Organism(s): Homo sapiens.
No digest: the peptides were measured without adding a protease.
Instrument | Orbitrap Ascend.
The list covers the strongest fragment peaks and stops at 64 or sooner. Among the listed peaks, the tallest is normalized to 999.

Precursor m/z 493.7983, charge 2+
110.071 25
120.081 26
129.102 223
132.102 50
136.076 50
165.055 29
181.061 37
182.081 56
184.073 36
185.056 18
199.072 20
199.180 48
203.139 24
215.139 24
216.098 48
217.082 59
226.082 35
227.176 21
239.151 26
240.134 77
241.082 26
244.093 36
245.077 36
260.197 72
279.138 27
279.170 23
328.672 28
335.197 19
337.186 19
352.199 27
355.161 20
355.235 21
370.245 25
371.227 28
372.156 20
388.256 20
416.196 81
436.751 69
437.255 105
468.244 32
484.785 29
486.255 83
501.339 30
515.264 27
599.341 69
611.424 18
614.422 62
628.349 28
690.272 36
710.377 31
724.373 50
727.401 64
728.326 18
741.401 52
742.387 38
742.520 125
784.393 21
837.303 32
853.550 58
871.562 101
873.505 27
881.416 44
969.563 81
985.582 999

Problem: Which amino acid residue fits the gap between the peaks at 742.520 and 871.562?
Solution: Delta = 129.042; match: glutamate (E) (residue mass 129.043).

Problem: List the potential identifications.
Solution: DEKLIQKI
P(correct): 99%
Other contenders: none close

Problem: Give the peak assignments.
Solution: 132.102 (y1) | 217.082 (a2) | 245.077 (b2) | 260.197 (y2) | 355.161 (b3-H2O) | 355.235 (int LIQ) | 370.245 (y3-H2O) | 371.227 (y3-NH3) | 388.256 (y3) | 468.244 (b4-H2O) | 486.255 (b4) | 501.339 (y4) | 599.341 (b5) | 614.422 (y5) | 710.377 (b6-NH3) | 727.401 (b6) | 742.520 (y6) | 853.550 (y7-H2O) | 871.562 (y7)

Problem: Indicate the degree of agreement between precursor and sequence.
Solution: m/z calculated: 493.7977. Resulting error: +1.3 ppm.